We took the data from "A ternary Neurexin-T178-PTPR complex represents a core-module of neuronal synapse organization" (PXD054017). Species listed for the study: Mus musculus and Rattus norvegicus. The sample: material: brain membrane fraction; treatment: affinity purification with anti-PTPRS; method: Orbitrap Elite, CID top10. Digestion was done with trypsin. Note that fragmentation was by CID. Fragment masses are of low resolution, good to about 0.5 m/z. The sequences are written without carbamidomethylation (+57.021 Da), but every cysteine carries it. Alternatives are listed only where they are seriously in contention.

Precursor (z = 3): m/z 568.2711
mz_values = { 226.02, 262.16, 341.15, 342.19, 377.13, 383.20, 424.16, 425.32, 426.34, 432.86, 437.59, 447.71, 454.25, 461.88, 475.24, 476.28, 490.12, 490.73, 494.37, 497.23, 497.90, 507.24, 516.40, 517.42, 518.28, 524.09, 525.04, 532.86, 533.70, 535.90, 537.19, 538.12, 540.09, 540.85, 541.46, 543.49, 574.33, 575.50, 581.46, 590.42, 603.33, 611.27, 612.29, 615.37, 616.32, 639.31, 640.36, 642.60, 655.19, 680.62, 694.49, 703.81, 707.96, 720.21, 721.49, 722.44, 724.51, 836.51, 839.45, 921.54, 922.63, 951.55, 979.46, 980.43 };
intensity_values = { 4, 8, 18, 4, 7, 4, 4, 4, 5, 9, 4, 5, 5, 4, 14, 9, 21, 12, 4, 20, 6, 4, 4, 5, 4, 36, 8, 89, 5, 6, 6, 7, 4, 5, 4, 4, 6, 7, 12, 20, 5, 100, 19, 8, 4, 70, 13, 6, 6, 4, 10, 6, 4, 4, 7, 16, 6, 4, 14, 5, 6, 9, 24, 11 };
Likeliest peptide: DSTHVVPQDISFDSR
Estimated confidence: very high
Next best: none found
Modifications: none; Monoisotopic mass: 1701.7958 Da; Explained intensity: 58%; Bond coverage: 7 of 14; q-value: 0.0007; From protein: Teneurin-1 (Tenm1, Q9WTS4); Residues whose order the peaks leave open: D1-V6, P7-Q8, S14-R15
Marked peaks: 262.16: y2; 377.13: y3; 611.27: y5; 724.51: y6; 839.45: y7; 532.86: y9 2+; 639.31: b6; 432.86: b8 2+; 979.46: b9; 490.12: b9 2+; 590.42: b11 2+; 721.49: b13 2+; 507.24: y4-NH3; 475.24: y8-H2O 2+; 581.46: b11-H2O 2+; 612.29: y5 isotope; 640.36: b6 isotope; 980.43: b9 isotope